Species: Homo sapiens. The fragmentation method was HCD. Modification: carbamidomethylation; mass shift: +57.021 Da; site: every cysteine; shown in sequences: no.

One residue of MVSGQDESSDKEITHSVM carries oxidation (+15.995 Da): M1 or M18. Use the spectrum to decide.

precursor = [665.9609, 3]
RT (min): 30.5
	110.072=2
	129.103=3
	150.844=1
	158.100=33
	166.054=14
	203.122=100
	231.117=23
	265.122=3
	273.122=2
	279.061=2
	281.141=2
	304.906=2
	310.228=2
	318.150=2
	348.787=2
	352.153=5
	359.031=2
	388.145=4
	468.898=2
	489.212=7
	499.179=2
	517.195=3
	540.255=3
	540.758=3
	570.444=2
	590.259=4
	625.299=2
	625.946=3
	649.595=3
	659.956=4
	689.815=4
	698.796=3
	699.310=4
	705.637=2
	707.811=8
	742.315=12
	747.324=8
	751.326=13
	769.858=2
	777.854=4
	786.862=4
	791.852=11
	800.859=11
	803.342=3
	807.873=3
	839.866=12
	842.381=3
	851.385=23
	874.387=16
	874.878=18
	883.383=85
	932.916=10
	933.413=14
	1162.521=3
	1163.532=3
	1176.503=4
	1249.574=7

The site turns out to be M18: MVSGQDESSDKEITHSVM[Oxidation]. Modification at M18 explains y_1+ at 166.054, b_2+ at 231.117 and y_16++ at 883.383; modification at M1 does not.

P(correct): 99%
Fragment ions: H immonium 110.07 | y_1+ 166.05 | a_2+ 203.12 | b_2+ 231.12 | y_2+ 265.12 | SGQ internal 273.12 | b_3+ 318.15 | y_3+ 352.15 | SGQD internal 388.15 | y_4+ 489.21 | y_5+ 590.26 | y_11++ 625.30 | prec-H2O+++ 659.96 | y_12++ 689.82 | y_13++ 747.32 | y_15++ 839.87 | y_16-CH4SO++ 851.39 | y_16-H2O++ 874.39 | y_16-NH3++ 874.88 | y_16++ 883.38 | y_17++ 932.92 | y_17++ isotope 933.41 | y_11+ 1249.57